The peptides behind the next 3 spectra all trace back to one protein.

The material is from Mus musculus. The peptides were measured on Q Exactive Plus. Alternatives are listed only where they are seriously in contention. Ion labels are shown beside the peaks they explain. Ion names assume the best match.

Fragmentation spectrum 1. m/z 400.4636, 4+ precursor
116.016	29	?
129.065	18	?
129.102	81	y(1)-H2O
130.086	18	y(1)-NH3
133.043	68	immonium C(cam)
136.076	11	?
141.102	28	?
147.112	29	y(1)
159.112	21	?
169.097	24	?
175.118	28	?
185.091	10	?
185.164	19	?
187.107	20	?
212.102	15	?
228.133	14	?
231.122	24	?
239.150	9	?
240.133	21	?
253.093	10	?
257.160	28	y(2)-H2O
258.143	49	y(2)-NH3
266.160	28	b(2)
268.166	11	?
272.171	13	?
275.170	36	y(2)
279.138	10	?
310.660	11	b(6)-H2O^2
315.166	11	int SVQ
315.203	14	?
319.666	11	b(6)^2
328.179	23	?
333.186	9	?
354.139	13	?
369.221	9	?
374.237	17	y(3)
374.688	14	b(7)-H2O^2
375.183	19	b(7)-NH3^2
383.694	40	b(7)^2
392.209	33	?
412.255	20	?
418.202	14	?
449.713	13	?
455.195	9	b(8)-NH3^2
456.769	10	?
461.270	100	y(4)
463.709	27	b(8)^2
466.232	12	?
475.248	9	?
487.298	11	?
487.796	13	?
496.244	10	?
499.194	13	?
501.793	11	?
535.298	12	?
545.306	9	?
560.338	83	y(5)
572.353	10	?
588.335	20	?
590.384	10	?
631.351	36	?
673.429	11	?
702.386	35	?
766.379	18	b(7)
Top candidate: KHPSSTQC[Carbamidomethyl]LVSVQK
Estimated confidence: 0.99

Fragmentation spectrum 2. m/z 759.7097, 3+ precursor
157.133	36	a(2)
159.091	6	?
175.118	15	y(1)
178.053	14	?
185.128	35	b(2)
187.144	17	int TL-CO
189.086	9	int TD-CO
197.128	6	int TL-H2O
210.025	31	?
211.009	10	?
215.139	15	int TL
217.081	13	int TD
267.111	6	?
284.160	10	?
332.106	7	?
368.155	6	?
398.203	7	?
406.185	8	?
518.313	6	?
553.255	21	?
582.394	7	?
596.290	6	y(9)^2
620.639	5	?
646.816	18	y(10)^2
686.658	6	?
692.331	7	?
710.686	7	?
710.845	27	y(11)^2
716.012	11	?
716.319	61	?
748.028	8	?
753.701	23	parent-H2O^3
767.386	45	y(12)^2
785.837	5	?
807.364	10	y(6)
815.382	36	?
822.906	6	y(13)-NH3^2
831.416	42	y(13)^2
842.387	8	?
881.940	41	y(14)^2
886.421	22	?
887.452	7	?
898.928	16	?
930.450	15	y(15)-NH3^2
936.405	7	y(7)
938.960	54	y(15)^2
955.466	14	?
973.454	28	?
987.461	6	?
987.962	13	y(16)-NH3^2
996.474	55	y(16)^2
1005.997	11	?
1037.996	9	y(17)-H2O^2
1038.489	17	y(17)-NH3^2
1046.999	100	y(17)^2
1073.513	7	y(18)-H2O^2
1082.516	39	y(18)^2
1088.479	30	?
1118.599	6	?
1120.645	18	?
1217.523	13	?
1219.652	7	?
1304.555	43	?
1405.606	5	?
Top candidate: LATDNTQLQTRVETLEC[Carbamidomethyl]ER
Estimated confidence: 0.99

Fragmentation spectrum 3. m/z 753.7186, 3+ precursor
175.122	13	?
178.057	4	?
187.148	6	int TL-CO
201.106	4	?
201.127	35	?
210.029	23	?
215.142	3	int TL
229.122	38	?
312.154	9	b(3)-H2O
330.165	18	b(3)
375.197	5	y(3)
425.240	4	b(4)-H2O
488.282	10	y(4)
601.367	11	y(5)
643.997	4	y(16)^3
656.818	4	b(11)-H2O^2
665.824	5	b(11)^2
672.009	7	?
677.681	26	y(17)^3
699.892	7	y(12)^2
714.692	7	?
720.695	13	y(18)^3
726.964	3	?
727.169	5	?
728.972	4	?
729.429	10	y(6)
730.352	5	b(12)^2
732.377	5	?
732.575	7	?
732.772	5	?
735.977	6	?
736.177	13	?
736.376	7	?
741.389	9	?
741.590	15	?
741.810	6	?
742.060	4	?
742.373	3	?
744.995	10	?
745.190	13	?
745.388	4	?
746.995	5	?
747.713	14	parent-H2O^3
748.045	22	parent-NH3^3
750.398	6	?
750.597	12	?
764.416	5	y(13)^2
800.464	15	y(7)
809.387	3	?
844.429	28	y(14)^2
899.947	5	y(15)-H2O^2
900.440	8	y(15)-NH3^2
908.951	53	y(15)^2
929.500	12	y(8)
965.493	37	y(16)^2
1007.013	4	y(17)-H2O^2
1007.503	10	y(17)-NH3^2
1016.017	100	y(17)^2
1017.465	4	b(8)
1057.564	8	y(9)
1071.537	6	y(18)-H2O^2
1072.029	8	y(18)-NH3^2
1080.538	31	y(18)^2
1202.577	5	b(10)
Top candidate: VETLEC[Carbamidomethyl]ERGKQEAQLLAER
Estimated confidence: 0.99

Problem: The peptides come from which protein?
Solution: Nuclear mitotic apparatus protein 1 (Numa1, E9Q7G0).